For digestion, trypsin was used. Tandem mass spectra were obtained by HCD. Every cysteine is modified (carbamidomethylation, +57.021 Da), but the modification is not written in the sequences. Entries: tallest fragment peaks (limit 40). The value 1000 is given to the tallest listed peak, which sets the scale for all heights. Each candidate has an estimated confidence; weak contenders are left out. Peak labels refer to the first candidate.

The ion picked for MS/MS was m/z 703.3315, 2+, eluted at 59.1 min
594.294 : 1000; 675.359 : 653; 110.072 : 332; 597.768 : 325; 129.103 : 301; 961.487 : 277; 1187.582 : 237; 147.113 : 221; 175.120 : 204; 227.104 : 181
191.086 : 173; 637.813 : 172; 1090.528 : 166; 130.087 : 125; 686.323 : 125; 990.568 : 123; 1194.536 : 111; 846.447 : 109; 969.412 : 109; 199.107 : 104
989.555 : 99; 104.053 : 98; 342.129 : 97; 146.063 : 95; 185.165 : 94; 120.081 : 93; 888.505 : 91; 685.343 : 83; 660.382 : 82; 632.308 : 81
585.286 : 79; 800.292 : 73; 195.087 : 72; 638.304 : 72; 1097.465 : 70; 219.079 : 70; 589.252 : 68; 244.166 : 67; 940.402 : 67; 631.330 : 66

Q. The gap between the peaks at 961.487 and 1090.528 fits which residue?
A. gap=129.041; residue=glutamate (E); residue mass=129.043

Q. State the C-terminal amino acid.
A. Lysine, K.

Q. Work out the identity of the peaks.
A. 104.053 -> imm M; 129.103 -> y1-H2O; 130.087 -> y1-NH3; 147.113 -> y1; 191.086 -> a2; 199.107 -> internal PE-CO; 219.079 -> b2; 227.104 -> internal PE; 342.129 -> internal PED; 585.286 -> y10-H2O(2+); 594.294 -> y10(2+); 637.813 -> y11(2+); 961.487 -> y8; 1090.528 -> y9; 1187.582 -> y10

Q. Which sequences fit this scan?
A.
1. MSPEDAEEELKK (99%)